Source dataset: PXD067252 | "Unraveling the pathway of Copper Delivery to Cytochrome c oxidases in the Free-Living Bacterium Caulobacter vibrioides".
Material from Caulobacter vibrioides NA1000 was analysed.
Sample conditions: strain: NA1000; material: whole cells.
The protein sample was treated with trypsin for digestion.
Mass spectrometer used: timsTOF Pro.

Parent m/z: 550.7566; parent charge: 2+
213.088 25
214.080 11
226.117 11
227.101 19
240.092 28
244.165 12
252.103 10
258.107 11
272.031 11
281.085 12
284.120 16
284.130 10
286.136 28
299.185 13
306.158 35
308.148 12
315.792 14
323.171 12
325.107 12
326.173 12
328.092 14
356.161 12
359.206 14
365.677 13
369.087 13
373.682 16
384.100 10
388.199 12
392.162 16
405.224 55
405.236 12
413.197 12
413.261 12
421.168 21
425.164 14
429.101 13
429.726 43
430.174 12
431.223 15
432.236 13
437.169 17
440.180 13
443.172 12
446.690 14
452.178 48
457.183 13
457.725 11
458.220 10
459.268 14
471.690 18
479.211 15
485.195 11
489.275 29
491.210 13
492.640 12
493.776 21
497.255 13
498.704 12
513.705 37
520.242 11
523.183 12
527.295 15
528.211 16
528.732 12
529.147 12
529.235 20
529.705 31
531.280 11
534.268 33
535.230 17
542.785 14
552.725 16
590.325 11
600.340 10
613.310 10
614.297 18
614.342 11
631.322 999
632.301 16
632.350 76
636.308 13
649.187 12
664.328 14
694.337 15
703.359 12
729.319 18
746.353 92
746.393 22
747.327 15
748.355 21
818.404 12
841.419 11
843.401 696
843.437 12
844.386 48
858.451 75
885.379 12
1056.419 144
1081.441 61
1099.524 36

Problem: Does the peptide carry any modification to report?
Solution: No, nothing to report.

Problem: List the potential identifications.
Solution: EGAPDPEVMR (very high)

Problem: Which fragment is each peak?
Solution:
213.088 → internal PD
226.117 → internal GAP
227.101 → internal PE
258.107 → b3
306.158 → y2
326.173 → internal PEV
373.682 → y6²⁺
388.199 → y3-NH3
405.224 → y3
413.197 → y7-H2O²⁺
452.178 → b5-H2O
457.725 → y8²⁺
534.268 → y4
613.310 → y5-H2O
614.297 → y5-NH3
631.322 → y5
729.319 → y6-NH3
746.353 → y6
843.401 → y7

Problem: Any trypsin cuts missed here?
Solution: Count: 0.

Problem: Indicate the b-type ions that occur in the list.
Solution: b3.